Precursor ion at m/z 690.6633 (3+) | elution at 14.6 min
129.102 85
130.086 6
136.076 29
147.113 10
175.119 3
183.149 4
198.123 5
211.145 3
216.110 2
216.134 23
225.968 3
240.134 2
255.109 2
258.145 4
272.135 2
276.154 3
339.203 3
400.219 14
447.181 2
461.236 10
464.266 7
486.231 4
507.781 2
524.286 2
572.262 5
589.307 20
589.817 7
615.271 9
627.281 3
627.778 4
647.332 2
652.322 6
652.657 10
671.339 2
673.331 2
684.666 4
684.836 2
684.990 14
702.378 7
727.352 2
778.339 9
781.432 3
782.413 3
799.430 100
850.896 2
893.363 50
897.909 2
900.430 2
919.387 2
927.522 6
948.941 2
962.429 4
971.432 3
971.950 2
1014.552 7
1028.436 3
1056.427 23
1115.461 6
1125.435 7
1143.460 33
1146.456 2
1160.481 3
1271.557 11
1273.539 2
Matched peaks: 147.113 y1, 276.154 y2, 461.236 y4, 702.378 y6, 799.430 y7, 400.219 y7^2, 927.522 y8, 464.266 y8^2, 1014.552 y9, 507.781 y9^2, 589.307 y10^2, 652.322 y16^3, 272.135 b2, 486.231 b4, 615.271 b5, 778.339 b6, 893.363 b7, 447.181 b7^2, 1056.427 b8, 1143.460 b9, 1271.557 b10, 897.909 b15^2, 962.429 b16^2, 129.102 y1-H2O, 130.086 y1-NH3, 258.145 y2-H2O, 572.262 y5-NH3, 781.432 y7-H2O, 782.413 y7-NH3, 255.109 b2-NH3, 1125.435 b9-H2O, 627.281 b10-H2O^2, 1028.436 a8, 1115.461 a9, 684.666 prec-H2O^3, 684.990 prec-NH3^3, 183.149 PL-CO internal, 198.123 SK-H2O internal, 211.145 PL internal, 216.134 SK internal, 339.203 PLQ internal, 524.286 PLQGQ internal, 136.076 imm. Y, 627.778 b10-H2O^2 iso1, 652.657 y16^3 iso1
Candidate peptides: {"DRVDEYDYSKPLQGQEK": 0.99}
Modified residues: none | Molecular formula: C89H136N24O33 | Theoretical neutral mass: 2068.9702 Da | Intensity explained: 92% | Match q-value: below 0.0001 | Species: Scophthalmus maximus

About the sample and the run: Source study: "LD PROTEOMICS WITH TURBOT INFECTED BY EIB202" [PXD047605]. The sample analysed here came from Scophthalmus maximus. Sample conditions: material: liver lipid droplets; time: 48 hours post-injection; treatment: PBS injection (control). The protease here was trypsin. Instrument and fragmentation method: Q Exactive HF, HCD.